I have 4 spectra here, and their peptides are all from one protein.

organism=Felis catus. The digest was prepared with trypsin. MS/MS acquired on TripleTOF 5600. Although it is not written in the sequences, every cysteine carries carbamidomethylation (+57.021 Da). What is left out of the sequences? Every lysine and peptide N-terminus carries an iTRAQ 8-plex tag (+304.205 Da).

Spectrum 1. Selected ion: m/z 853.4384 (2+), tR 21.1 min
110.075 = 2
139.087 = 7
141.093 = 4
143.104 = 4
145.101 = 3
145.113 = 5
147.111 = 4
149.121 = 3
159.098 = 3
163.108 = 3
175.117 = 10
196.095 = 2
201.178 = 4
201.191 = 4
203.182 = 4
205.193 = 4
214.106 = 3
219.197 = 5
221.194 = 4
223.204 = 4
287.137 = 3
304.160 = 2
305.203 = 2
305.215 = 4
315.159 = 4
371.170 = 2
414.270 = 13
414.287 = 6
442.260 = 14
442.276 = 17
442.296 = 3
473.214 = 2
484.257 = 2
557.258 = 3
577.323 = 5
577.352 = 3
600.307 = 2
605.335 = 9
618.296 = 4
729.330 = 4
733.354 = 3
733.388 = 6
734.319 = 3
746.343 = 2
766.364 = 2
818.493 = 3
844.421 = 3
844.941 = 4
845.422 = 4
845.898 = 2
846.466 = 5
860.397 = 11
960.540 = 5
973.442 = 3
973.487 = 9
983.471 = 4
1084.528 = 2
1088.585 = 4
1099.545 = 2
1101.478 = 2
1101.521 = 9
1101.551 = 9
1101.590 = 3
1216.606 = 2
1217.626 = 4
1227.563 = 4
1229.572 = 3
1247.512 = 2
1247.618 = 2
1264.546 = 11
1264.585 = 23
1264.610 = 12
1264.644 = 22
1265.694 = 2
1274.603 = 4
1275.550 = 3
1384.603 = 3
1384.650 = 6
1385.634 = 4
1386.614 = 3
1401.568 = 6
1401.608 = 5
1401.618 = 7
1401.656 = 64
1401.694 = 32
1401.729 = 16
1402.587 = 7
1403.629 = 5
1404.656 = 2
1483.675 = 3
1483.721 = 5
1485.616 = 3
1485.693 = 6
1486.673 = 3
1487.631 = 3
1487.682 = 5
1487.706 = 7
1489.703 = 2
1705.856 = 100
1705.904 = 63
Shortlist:
1. HYQINQQWER | confident
Matched peaks: 175.117 y1; 287.137 y2-NH3; 304.160 y2; 414.270 a1; 442.276 b1; 473.214 y3-NH3; 600.307 b7-NH3++; 605.335 b2; 618.296 y4; 729.330 y5-NH3; 733.388 b3; 844.421 precursor-H2O++; 844.941 precursor-NH3++; 846.466 b4; 860.397 y6; 973.487 y7; 1084.528 y8-NH3; 1088.585 b6; 1101.551 y8; 1264.610 y9

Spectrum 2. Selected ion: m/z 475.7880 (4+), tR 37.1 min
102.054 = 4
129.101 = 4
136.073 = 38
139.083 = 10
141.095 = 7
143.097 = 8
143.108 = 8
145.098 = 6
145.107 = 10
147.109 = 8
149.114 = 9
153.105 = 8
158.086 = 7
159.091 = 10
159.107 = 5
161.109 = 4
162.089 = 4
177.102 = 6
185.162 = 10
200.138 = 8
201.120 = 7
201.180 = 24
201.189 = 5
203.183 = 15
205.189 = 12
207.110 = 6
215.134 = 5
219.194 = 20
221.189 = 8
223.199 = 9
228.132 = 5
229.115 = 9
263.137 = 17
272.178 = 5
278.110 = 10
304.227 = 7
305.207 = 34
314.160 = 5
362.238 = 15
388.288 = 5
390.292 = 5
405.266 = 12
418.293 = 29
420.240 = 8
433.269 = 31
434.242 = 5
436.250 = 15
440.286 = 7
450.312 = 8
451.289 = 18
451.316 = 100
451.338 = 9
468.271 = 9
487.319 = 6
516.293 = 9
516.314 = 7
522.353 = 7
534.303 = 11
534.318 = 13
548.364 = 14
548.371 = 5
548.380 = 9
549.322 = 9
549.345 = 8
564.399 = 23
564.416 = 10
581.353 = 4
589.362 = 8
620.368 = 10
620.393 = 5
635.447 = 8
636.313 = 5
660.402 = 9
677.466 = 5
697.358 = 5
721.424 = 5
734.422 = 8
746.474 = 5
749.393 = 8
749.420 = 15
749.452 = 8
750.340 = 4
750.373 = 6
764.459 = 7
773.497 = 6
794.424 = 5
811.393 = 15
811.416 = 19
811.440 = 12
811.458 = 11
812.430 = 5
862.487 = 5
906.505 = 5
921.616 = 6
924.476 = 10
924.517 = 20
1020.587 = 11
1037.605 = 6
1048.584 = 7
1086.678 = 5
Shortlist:
1. GATYNIIVEALK | confident
Matched peaks: 102.054 imm(E); 136.073 imm(Y); 362.238 b1; 433.269 b2; 440.286 internal NIIV; 451.316 y1; 516.314 b3-H2O; 534.318 b3; 564.399 y2; 635.447 y3; 746.474 y4-H2O; 811.416 b5; 906.505 b6-H2O; 924.517 b6; 1037.605 b7

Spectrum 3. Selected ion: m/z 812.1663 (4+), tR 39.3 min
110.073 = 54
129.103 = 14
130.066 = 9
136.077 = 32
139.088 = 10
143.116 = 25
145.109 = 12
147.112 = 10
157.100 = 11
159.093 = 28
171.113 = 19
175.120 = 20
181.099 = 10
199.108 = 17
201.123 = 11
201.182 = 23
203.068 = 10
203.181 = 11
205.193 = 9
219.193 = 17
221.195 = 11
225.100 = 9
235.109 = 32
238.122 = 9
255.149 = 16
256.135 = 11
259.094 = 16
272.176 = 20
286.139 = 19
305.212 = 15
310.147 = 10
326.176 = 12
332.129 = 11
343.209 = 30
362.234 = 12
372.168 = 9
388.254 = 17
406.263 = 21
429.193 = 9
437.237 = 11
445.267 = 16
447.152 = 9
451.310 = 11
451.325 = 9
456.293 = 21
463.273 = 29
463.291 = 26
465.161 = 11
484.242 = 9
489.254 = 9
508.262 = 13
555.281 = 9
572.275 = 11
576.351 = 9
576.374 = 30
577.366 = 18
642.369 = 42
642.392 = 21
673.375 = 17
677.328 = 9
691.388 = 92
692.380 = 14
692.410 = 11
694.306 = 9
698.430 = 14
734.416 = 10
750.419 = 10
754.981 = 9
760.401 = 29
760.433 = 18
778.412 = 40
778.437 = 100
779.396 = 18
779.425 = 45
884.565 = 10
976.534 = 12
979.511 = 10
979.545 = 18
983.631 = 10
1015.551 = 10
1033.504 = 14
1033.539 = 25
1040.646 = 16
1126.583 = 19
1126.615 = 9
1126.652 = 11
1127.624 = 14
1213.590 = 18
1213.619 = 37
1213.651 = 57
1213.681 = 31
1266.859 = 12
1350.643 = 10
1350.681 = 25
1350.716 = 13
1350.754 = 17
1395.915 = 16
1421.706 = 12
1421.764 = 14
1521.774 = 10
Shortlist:
1. TGLDSPTGIDFSDITAHSFTVHWIAPR | confident
Matched peaks: 110.073 imm(H); 159.093 imm(W); 171.113 internal GL; 175.120 y1; 181.099 internal PT-H2O; 199.108 internal PT; 201.123 internal TV; 203.068 internal DS; 225.100 internal HS; 235.109 internal FS; 255.149 y2-NH3; 272.176 y2; 286.139 internal GLD; 305.212 cleaved tag; 326.176 y3-NH3; 343.209 y3; 372.168 internal HSF; 406.263 b1; 445.267 b2-H2O; 456.293 y4; 463.273 b2; 465.161 internal DFSD; 484.242 internal PTGID; 508.262 y13+++; 576.374 b3; 642.369 y5; 673.375 b4-H2O; 691.388 b4; 760.401 b5-H2O; 778.437 b5; 779.425 y6; 976.534 b7; 979.545 y8; 1015.551 b8-H2O; 1033.539 b8; 1126.583 y20-H2O++; 1126.615 y9; 1213.651 y10; 1350.716 y11; 1421.764 y12

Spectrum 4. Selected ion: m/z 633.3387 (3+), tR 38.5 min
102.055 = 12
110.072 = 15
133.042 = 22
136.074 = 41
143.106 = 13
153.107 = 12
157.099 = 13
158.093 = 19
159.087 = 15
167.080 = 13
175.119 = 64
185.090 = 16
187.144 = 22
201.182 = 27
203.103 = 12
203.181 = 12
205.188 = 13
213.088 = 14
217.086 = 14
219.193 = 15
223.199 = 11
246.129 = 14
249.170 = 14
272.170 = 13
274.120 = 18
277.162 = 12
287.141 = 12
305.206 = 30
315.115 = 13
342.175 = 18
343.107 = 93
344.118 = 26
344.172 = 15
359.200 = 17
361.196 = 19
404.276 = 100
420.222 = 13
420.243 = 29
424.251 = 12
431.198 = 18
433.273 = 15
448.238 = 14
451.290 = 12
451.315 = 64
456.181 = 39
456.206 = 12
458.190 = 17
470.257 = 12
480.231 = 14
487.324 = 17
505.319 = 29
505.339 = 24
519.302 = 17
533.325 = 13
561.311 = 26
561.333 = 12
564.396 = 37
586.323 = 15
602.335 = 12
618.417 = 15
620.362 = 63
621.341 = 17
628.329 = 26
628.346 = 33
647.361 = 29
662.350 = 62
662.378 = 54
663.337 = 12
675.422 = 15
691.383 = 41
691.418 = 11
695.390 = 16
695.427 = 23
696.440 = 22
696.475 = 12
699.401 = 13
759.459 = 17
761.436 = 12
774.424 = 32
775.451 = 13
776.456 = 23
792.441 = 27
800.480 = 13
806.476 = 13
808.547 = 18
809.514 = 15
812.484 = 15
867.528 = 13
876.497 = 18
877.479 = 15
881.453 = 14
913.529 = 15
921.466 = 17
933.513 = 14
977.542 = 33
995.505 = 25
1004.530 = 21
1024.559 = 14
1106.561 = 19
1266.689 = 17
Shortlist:
1. VTDATETTITISWR | confident
Matched peaks: 102.055 imm(E); 158.093 y1-NH3; 175.119 y1; 344.172 y2-NH3; 361.196 y2; 404.276 b1; 431.198 y3-NH3; 448.238 y3; 487.324 b2-H2O; 505.319 b2; 561.311 y4; 602.335 b3-H2O; 620.362 b3; 662.350 y5; 691.383 b4; 774.424 b5-H2O; 775.451 y6; 792.441 b5; 876.497 y7; 921.466 b6; 977.542 y8; 1004.530 b7-H2O

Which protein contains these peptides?
Fibronectin (FN1, A0ABI7ZUC0).